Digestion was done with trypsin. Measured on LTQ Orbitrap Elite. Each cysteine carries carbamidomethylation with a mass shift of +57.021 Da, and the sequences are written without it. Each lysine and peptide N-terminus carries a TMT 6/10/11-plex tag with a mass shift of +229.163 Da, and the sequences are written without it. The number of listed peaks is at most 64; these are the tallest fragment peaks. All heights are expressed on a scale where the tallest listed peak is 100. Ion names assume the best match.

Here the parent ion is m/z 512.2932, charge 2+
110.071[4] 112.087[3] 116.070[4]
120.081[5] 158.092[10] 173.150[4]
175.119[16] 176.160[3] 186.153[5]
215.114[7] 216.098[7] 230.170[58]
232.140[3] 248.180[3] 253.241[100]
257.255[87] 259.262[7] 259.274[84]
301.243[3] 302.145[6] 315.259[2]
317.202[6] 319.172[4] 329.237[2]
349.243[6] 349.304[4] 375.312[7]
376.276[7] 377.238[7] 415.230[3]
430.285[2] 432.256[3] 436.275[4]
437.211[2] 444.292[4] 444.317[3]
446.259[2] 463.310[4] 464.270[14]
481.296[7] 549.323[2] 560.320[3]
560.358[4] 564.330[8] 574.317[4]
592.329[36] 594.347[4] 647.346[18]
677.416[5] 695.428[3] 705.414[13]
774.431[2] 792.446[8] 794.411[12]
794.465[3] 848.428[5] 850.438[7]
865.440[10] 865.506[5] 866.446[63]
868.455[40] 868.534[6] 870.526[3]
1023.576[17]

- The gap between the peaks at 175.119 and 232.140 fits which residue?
  The gap is 57.021, which matches glycine (G), residue mass 57.021.

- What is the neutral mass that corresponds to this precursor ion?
  M = (m/z − 1.00728) × 2 = 1022.572 Da.

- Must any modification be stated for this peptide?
  The answer is no.

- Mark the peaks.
  175.119 → y1
232.140 → y2
319.172 → y3
432.256 → y4
560.320 → y5
647.346 → y6
377.238 → b1
464.270 → b2
592.329 → b3
705.414 → b4
792.446 → b5
158.092 → y1-NH3
215.114 → y2-NH3
302.145 → y3-NH3
415.230 → y4-NH3
446.259 → b2-H2O
574.317 → b3-H2O
774.431 → b5-H2O
349.243 → a1
436.275 → a2
564.330 → a3
677.416 → a4
1023.576 → precursor
112.087 → Imm-R-NH3
120.081 → Imm-F
230.170 → whole tag

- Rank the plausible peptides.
  FSQLSGR (prob. 0.99)

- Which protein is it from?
  Uncharacterized protein (MGAL_10B011262, A0A8B6BQZ3), residues 5 to 11.

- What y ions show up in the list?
  y1, y2, y3, y4, y5 and y6.

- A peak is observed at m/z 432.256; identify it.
  Ion: y4. m/z: 432.256. Corresponds to the last 4 residues (LSGR), charge 1+.

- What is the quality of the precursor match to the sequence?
  The computed m/z is 512.2929; the error is therefore +0.6 ppm.